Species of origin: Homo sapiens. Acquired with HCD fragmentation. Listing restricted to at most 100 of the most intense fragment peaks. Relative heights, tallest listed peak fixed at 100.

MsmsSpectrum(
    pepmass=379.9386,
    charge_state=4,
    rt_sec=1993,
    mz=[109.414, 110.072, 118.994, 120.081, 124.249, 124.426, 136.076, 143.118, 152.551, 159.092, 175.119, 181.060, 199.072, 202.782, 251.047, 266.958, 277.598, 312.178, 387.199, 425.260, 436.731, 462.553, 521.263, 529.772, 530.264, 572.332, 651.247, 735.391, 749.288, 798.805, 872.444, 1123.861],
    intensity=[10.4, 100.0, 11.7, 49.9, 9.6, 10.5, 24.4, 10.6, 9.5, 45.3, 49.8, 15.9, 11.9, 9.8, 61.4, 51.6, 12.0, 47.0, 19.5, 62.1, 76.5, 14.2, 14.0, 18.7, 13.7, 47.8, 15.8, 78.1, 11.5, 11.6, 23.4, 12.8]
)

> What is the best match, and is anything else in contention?
IEDTWHYFLHR
Match confidence: high

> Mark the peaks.
110.072 is imm H, 735.391 is y5, 436.731 is y6++, 425.260 is y3, 120.081 is imm F, 175.119 is y1, 572.332 is y4, 312.178 is y2, 159.092 is imm W, 136.076 is imm Y, 872.444 is y6, 387.199 is y8+++, 529.772 is y7++, 521.263 is y7-NH3++

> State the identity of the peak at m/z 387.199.
mz=387.199; ion=y8+++; description=the last 8 residues (TWHYFLHR), charge 3+